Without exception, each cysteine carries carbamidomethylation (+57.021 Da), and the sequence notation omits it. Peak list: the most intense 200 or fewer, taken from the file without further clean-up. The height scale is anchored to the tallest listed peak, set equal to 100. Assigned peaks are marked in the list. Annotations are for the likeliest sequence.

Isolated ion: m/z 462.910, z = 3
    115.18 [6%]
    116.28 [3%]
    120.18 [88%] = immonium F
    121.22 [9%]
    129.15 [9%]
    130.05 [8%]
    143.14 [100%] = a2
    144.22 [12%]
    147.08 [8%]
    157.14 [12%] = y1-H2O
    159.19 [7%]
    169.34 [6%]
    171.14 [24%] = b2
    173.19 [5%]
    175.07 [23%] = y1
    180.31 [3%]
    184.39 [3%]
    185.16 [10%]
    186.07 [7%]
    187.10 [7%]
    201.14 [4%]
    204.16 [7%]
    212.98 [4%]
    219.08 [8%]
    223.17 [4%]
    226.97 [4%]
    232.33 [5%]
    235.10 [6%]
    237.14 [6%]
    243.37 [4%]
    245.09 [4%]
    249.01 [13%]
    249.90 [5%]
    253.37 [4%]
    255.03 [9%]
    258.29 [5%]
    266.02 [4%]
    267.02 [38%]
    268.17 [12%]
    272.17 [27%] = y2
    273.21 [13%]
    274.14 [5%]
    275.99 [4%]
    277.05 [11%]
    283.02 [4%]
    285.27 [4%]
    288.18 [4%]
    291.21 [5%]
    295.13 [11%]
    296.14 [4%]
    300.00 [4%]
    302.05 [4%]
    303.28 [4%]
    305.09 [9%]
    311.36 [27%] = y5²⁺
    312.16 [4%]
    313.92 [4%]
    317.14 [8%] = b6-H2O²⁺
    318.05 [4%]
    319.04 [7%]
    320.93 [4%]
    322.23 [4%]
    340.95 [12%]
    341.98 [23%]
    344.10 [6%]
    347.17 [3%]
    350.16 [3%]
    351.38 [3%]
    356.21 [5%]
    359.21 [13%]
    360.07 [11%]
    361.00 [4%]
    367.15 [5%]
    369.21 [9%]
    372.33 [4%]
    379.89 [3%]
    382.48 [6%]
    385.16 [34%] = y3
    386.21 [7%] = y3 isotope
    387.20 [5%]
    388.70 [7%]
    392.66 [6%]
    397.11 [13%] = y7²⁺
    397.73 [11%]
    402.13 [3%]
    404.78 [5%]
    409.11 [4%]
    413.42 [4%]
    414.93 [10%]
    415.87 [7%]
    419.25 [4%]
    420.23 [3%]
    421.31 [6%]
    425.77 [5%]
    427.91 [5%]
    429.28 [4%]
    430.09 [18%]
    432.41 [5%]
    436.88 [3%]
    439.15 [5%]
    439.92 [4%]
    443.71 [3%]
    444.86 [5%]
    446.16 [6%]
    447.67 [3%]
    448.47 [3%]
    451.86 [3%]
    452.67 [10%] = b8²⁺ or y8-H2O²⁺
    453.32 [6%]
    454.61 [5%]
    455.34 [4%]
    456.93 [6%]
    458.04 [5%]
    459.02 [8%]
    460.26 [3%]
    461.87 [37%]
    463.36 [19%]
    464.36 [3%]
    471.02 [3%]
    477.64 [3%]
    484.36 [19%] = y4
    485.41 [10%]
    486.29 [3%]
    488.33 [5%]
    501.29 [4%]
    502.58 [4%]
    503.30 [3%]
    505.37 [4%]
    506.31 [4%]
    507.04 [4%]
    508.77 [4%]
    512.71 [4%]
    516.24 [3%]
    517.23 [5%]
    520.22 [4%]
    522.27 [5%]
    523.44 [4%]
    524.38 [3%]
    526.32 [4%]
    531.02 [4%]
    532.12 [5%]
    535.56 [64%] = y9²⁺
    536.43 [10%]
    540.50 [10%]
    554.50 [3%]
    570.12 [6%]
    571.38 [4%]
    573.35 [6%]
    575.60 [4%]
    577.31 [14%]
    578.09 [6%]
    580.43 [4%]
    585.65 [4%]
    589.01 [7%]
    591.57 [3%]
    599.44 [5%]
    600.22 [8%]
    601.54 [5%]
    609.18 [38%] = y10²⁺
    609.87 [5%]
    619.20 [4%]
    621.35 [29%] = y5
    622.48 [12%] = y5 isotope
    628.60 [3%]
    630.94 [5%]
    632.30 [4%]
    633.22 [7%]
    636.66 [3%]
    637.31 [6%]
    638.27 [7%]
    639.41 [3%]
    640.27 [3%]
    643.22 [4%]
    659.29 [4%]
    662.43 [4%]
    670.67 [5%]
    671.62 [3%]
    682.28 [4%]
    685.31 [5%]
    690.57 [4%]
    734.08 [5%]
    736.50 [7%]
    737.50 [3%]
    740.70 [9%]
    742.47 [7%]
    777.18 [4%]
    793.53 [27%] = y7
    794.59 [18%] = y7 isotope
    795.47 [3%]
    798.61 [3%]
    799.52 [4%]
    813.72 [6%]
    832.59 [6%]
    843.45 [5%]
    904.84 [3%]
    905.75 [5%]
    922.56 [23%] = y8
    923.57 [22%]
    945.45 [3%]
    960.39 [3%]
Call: AVFFEGDHVLPR
Reliability: 99%
Competing matches: nothing close
PTMs: none; Bond coverage: 9 of 11; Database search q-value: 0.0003; Measured neutral mass: 1385.708 Da; Residues the ladder does not order: A1-V2, G6-D7

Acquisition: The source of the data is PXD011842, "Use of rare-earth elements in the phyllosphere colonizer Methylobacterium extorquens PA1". Biological source: Methylorubrum extorquens PA1. Sample details: strain: PA1; material: bacterial cells. Digestion enzyme: trypsin. Instrument and fragmentation method: Orbitrap Fusion, HCD. The fragment scans are low resolution (about ±0.5 m/z).